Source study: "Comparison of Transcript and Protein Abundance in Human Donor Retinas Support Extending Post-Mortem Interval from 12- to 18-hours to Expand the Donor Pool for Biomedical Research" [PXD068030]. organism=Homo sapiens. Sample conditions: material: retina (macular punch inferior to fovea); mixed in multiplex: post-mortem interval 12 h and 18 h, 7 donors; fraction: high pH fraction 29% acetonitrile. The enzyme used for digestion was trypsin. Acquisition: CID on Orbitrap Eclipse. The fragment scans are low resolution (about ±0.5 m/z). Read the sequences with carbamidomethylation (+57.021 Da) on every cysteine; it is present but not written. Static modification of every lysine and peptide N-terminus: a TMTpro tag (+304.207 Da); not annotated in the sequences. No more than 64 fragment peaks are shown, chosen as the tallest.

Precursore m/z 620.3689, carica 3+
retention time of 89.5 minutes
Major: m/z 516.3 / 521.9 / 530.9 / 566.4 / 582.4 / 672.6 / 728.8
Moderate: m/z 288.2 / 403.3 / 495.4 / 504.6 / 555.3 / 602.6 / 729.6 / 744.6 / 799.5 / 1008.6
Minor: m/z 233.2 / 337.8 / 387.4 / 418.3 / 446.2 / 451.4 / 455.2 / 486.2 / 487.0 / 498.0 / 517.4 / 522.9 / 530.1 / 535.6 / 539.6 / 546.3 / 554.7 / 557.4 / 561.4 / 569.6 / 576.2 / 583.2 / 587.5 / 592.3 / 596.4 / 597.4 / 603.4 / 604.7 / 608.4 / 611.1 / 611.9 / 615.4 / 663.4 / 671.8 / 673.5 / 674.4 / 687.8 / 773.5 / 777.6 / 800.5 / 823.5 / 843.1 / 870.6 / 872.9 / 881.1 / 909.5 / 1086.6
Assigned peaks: 288.2 is y2, 403.3 is y3, 495.4 is b6 2+, 516.3 is y4, 517.4 is y4 isotope, 521.9 is b7-H2O 2+, 530.9 is b7 2+, 557.4 is b8-H2O 2+, 561.4 is b2, 566.4 is b8 2+, 615.4 is y5, 663.4 is b10-H2O 2+, 672.6 is b10 2+, 728.8 is b11 2+, 773.5 is b4, 799.5 is y7, 800.5 is y7 isotope, 843.1 is b13 2+, 870.6 is y8, 1086.6 is y10
Peptide call: QQLVDTAALVIDLR
Conf.: very high
Could also be: none
PTMs: only the fixed ones
Error: +0.0 ppm
Explained intensity: 63%
Bond coverage: 10 of 13
Protein: Retinol-binding protein 3 (RBP3, P10745)
Protein positions: 770-783
Protein's organism: Homo sapiens
Neutral mass: 1858.085 Da
Specificity: one end was not made by the enzyme